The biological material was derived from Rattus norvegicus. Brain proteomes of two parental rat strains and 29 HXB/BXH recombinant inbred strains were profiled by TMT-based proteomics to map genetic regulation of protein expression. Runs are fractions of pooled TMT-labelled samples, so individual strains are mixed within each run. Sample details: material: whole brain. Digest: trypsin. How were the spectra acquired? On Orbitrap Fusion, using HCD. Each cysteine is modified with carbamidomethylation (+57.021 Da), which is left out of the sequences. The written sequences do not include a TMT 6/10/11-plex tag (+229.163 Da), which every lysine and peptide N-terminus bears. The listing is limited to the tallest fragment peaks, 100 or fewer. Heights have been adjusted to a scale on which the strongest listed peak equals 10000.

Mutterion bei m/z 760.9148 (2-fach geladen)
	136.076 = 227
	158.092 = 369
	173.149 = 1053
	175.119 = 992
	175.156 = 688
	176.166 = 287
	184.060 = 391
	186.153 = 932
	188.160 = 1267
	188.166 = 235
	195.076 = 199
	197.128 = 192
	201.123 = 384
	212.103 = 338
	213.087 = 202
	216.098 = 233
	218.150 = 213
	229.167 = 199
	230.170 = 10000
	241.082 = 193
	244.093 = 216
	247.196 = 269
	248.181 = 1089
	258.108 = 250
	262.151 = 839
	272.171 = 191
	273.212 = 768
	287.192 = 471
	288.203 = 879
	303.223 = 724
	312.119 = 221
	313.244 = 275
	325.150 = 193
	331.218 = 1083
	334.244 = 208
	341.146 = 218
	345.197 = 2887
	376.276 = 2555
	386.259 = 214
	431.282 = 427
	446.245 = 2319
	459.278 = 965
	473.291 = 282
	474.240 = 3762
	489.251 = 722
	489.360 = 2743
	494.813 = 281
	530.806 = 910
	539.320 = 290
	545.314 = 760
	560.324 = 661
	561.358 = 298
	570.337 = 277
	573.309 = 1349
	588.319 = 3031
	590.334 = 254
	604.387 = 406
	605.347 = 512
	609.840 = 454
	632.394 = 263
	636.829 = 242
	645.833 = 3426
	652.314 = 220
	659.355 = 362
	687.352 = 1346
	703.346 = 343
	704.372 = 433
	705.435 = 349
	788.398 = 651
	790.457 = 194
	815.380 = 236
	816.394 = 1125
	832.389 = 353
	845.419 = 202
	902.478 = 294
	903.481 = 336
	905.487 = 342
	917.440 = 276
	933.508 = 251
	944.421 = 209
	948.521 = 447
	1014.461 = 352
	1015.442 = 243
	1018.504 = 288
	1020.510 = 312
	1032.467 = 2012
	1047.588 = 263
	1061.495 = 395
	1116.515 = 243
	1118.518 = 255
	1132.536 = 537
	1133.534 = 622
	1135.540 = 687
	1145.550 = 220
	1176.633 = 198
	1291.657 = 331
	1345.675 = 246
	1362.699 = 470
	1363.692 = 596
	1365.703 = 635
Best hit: DEVNETDLK
Confidence: very strong
Could also be: none found
Monoisotopic mass: 1519.8135 Da
Intensity explained: 47%
Backbone bonds with an ion: 8 of 8
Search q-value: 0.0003
Protein: Amino acid transporter heavy chain SLC3A2 (Slc3a2, Q794F9)
Location: 163-171
Species: Rattus norvegicus
Precursor neutral mass: 1519.815 Da
Order not fixed by the main ion series: none
Peaks accounted for: intact tag at 230.170, b1 at 345.197, y1 at 376.276, a2 at 446.245, b2 at 474.240, y2 at 489.360, a3 at 545.314, b3 at 573.309, y3 at 604.387, a4 at 659.355, b4 at 687.352, y4 at 705.435, a5 at 788.398, b5 at 816.394, b6 at 917.440, y6 at 948.521, b7-18 at 1014.461, b7-17 at 1015.442, b7 at 1032.467, y7 at 1047.588, b8 at 1145.550, y8 at 1176.633